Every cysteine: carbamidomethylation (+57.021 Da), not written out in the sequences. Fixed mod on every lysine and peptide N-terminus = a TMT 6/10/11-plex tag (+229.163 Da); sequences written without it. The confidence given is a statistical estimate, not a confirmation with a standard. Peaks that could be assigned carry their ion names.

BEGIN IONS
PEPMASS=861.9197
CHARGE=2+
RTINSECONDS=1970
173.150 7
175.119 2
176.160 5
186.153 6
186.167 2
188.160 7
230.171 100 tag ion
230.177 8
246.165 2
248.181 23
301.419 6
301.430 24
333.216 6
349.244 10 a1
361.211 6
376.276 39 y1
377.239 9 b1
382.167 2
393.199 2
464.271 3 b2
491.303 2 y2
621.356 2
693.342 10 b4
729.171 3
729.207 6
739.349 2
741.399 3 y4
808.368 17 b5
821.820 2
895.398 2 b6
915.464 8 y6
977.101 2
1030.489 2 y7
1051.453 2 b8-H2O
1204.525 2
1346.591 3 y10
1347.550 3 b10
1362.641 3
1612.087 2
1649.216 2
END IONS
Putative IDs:
1. FSNDDSSSYDK - 99%
Molecular formula: C68[13C]8H113N15[15N]2O28
Monoisotopic mass: 1721.8150 Da
Bond coverage: 8 of 10
From protein: Ral GTPase-activating protein subunit beta (Ralgapb, Q8BQZ4)
Position in protein: 631-641
Organism: Mus musculus
Precursor neutral mass: 1721.825 Da
Residues whose order the peaks leave open: N3-D4, S8-Y9

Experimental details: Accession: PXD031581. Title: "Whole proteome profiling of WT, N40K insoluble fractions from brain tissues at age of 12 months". The sample is from Mus musculus. The proteins were cleaved with trypsin. The mass spectrometer used was Q Exactive HF, with HCD as the fragmentation method.